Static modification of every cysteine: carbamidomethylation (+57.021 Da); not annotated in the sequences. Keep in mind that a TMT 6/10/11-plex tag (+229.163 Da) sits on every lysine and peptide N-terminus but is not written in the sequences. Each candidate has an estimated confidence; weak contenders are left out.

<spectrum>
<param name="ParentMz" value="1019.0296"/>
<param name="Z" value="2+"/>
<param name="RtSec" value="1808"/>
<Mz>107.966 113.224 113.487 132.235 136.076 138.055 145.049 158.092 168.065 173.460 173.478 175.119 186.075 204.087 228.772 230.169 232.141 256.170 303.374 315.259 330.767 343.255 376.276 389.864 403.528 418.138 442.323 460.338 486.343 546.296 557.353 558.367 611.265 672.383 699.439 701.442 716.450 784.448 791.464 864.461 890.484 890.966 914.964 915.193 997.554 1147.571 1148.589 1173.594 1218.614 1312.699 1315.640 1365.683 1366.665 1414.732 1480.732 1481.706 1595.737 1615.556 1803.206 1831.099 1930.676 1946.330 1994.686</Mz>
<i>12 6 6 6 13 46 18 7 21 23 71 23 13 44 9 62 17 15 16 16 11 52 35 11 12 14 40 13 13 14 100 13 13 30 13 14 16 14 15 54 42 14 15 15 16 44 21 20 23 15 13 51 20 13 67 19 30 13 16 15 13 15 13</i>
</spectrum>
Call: LVN[Deamidated]DFAPADAAVVYEGR
Conf.: near certain, 99%
Elemental formula: C89[13C]4H142N21[15N]O29 | Theoretical neutral mass: 2036.0418 Da | Precursor mass error: +1.4 ppm | Explained intensity: 43% | Cleavages seen: 10 of 16 | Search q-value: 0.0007 | Protein match: Chitinase (CHLRE_10g458350v5, A0A2K3DBP7) | Species: Chlamydomonas reinhardtii | Precursor neutral mass: 2036.045 Da | Order not fixed by the main ion series: P7-D9, A10-V12, V13-E15
Peak annotations:
557.353 → b3
230.169 → whole tag
864.461 → y8
343.255 → b1
1365.683 → y13
1147.571 → y11
890.484 → b6
442.323 → b2
672.383 → b4
1595.737 → y15
175.119 → y1
1218.614 → y12
1173.594 → b9
232.141 → y2
315.259 → a1
1414.732 → b12
136.076 → imm Y
158.092 → y1-NH3

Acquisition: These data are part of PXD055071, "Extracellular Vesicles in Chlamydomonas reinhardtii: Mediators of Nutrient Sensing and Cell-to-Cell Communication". Sample: Chlamydomonas reinhardtii. Recorded for this sample: material: extracellular vesicles from culture medium. Proteins were cut into peptides with trypsin. Acquisition: HCD on Orbitrap Fusion.